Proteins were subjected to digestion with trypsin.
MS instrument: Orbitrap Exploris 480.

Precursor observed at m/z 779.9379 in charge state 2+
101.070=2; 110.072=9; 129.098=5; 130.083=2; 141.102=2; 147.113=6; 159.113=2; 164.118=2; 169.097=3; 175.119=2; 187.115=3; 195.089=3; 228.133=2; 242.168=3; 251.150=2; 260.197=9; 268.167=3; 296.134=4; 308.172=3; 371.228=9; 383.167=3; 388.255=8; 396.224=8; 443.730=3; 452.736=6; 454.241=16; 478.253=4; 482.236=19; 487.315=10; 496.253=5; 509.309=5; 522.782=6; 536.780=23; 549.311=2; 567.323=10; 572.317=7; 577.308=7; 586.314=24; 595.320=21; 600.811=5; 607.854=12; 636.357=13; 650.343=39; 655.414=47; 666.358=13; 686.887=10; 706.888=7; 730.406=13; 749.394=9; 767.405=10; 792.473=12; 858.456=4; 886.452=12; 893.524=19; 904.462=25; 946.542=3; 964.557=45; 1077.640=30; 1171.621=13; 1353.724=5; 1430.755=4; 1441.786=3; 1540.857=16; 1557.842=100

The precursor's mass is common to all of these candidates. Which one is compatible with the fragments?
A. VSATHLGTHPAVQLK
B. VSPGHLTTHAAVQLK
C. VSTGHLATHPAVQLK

C
Matched fragment ions of the b and y series: 19 for A, 11 for B and 22 for C.

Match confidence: 0.99
Ion assignments:
101.070	imm. Q
110.072	imm. H
147.113	y1
159.113	a2
169.097	b2-H2O
195.089	internal GH
228.133	internal VQ
251.150	internal HL
260.197	y2
268.167	internal PAV
296.134	internal TGH
308.172	internal GHL
371.228	y3-NH3
383.167	internal STGH
388.255	y3
396.224	internal PAVQ
443.730	b9-H2O²⁺
452.736	b9²⁺
454.241	a5
482.236	b5
509.309	internal PAVQL
536.780	b11²⁺
567.323	a6
577.308	b6-H2O
586.314	b12²⁺
595.320	b6
607.854	y11²⁺
650.343	b13²⁺
655.414	y6
666.358	b7
686.887	y13²⁺
706.888	b14²⁺
730.406	y14²⁺
749.394	b8-H2O
767.405	b8
792.473	y7
886.452	b9-H2O
893.524	y8
904.462	b9
946.542	y9-H2O
964.557	y9
1077.640	y10
1171.621	b12
1441.786	y14-H2O